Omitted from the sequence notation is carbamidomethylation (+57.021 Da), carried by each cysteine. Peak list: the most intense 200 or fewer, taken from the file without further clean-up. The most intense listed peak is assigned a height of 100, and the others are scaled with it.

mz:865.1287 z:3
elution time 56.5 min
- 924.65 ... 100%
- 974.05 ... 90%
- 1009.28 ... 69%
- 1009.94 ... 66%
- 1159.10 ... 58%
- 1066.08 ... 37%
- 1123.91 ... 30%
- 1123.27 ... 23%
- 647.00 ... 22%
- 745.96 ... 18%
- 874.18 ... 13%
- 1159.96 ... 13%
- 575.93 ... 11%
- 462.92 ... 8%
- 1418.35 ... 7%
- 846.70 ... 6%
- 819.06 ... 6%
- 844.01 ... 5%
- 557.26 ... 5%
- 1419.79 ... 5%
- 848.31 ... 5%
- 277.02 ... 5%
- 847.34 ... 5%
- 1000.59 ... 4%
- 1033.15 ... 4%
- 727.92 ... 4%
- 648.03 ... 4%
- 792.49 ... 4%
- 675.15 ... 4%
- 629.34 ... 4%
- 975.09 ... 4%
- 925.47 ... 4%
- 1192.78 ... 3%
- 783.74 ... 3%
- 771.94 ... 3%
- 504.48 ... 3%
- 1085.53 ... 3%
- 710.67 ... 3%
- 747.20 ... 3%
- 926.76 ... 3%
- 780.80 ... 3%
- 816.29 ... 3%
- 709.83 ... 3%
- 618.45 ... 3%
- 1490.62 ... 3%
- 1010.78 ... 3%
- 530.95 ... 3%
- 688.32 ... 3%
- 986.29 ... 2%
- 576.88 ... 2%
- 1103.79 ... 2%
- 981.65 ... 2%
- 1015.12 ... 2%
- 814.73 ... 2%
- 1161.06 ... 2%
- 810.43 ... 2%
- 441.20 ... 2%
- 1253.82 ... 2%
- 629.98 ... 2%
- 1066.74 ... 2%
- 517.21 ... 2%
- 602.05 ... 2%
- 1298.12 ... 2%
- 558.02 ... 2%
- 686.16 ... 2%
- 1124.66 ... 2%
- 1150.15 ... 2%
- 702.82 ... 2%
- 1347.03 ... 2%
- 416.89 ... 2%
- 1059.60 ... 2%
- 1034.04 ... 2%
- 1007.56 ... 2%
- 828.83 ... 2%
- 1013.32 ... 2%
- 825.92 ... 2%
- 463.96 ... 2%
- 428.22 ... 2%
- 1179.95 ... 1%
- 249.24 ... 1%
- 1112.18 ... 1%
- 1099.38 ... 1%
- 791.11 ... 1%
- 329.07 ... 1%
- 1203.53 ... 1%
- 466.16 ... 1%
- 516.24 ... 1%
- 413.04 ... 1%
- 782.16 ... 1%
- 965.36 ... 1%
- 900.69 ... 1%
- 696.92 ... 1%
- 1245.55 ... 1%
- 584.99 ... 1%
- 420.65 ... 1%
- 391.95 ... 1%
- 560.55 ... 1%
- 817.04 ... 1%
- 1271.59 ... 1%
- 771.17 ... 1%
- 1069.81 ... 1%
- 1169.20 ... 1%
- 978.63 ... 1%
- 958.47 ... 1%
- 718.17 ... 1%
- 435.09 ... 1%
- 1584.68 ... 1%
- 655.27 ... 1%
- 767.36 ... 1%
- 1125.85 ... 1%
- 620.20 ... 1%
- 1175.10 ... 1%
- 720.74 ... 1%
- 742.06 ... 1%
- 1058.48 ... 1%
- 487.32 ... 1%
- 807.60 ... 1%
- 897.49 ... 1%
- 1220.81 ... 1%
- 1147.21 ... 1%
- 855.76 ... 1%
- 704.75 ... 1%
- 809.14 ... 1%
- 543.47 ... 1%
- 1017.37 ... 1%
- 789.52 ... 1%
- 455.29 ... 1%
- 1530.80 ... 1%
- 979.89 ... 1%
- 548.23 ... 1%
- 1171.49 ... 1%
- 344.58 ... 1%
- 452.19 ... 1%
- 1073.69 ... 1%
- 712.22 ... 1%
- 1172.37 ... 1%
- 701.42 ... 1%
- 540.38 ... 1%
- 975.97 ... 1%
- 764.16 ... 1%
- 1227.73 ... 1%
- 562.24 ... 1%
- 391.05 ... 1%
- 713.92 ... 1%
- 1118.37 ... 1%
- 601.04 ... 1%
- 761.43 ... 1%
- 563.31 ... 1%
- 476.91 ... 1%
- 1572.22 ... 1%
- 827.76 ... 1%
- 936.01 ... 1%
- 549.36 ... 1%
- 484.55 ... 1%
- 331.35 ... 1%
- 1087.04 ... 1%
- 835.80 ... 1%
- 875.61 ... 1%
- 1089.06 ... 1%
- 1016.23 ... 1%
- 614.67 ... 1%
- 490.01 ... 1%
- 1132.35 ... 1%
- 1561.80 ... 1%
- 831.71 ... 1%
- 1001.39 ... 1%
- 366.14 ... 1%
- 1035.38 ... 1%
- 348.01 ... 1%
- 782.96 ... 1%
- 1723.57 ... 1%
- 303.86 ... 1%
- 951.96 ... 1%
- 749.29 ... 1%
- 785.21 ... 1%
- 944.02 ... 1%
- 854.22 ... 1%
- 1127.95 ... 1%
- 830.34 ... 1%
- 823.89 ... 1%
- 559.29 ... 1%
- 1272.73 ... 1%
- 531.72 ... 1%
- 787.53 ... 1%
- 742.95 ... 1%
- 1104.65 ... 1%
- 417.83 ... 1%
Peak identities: y14 at 1418.35, y14^2 at 709.83, y16^2 at 780.80, y17^2 at 816.29, y18^2 at 874.18, y19^2 at 924.65, y20^2 at 974.05, y21^2 at 1009.28, y22^2 at 1066.08, y23^2 at 1123.91, y24^2 at 1159.10, b2 at 277.02, b4 at 462.92, b5 at 575.93, b6 at 647.00, b7 at 745.96, b8 at 847.34, b10 at 1033.15, b10-18 at 1015.12, b4 M+1 at 463.96, b5 M+1 at 576.88, b6 M+1 at 648.03, b10-18 M+1 at 1016.23, b10 M+1 at 1034.04
Rank 1: M(diox)LADLAVTDAAAFTAVAEQAKAALAK (confidence 0.90)
Elemental formula: C113H189N29O38S | Share of listed intensity explained: 59% | Cleavages seen: 10 of 25 | Neutral mass: 2592.364 Da | Stretches of unproven order: M1-L2, F13-K26

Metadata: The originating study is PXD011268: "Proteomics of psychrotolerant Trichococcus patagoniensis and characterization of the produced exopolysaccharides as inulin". The sample is from Trichococcus patagoniensis. The digestion used trypsin. The measurements used LTQ Orbitrap as the mass spectrometer and CID for fragmentation. Fragment masses are of low resolution, good to about 0.5 m/z.